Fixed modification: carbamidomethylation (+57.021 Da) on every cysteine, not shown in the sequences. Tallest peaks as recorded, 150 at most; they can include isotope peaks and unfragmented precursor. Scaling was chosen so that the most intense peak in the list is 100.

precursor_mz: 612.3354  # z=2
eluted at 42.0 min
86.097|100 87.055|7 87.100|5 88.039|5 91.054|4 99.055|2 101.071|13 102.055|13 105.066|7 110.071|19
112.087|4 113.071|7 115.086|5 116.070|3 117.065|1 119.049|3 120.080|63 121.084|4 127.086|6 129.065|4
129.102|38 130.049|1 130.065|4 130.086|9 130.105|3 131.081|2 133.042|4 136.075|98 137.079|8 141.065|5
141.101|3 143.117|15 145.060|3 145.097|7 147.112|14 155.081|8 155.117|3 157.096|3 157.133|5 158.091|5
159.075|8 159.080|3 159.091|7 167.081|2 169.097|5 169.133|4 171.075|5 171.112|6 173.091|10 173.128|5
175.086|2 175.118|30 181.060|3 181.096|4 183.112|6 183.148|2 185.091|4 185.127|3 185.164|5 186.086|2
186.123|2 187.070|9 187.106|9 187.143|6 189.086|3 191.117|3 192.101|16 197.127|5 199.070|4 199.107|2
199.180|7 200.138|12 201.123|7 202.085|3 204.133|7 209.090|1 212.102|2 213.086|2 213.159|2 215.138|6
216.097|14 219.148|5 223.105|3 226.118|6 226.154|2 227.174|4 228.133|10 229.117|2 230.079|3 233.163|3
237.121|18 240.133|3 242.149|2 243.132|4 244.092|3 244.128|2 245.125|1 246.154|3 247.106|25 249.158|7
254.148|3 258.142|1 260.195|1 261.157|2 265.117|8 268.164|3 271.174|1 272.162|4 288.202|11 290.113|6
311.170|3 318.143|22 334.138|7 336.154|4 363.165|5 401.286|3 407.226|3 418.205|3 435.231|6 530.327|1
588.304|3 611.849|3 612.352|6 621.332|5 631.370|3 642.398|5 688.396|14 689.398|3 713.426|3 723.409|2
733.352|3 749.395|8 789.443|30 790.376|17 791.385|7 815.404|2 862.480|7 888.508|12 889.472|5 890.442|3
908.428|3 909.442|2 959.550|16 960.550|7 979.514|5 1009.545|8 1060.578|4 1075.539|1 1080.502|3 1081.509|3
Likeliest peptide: YTAVTGTLELR
Certainty: 99%
Alternatives: n/a
PTMs: none | Calculated monoisotopic mass: 1222.6558 Da | Intensity explained: 47% | Bond coverage: 8 of 10 | From protein: Aminotransferase class I/classII large domain-containing protein (PTTT1_LOCUS17543, A0A8J9X1L4) | Position in protein: 127-137 | Neutral mass: 1222.656 Da | Stretches of unproven order: Y1-T2, L8-E9
Fragment assignments: y1 175.118 | y2 288.202 | y4 530.327 | y5 631.370 | y6 688.396 | y7 789.443 | y8 888.508 | y9 959.550 | b2 265.117 | b3 336.154 | y1-NH3 158.091 | y2-NH3 271.174 | b2-H2O 247.106 | b3-H2O 318.143 | a2 237.121 | int TG-CO 131.081 | int TG-H2O 141.065 | int AV-CO 143.117 | int TA-CO 145.097 | int TA-H2O 155.081 | int TG 159.075 | int AV 171.112 | int TA 173.091 | int VT-CO 173.128 | int VT-H2O 183.112 | int TL-CO 187.143 | int TL-H2O 197.127 | int VT 201.123 | int TL 215.138 | int VTG-H2O 240.133 | int LE 243.132 | int VTG 258.142 | imm L/I 86.097 | imm E 102.055 | imm R-NH3 112.087 | imm Y 136.075 | imm L/I isotope 87.100 | imm Y isotope 137.079 | y6 isotope 689.398 | y9 isotope 960.550

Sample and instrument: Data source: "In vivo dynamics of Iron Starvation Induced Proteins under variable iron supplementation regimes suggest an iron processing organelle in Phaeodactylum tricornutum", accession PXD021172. The sample was sourced from Phaeodactylum tricornutum. Experimental condition: material: cells. Protease for the digest: trypsin. Instrument for these spectra: Q Exactive Plus.